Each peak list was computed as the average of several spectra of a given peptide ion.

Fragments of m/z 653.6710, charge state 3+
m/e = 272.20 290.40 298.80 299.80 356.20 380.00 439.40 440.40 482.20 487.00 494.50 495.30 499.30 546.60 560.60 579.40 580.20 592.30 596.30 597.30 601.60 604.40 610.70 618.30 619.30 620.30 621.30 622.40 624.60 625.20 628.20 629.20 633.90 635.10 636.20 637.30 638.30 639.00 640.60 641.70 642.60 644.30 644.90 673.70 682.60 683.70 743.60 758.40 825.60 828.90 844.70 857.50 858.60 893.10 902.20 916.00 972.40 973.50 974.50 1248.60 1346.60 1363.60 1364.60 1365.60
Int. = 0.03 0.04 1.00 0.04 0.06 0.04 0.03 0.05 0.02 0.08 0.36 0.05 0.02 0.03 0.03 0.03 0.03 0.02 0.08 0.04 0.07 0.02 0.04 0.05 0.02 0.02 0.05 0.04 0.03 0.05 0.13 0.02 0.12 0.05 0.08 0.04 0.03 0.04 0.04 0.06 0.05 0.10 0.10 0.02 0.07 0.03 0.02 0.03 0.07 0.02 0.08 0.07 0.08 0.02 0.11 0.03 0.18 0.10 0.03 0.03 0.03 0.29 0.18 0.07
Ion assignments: 272.20 is y2, 298.80 is y5++, 494.50 is y8++, 499.30 is y4, 596.30 is y5, 597.30 is y5 isotope, 621.30 is b5, 758.40 is b6, 844.70 is b14++, 857.50 is b7, 902.20 is y15++, 972.40 is b8, 973.50 is b8 isotope, 1248.60 is b10, 1363.60 is b11, 1364.60 is b11 isotope
Peptide call: RFGLFHVDFEDPARPR, probability 0.99
Elemental formula: C90H131N27O23; Calculated mass: 1957.9911 Da; Share of listed intensity explained: 54%; Cleavages seen: 9 of 15; Order taken from the database: F2-F5, F9-E10, A13-R14, P15-R16

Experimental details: Taxon: Rattus norvegicus. The fragments were produced by CID. Fragment m/z values are accurate only to about 0.5.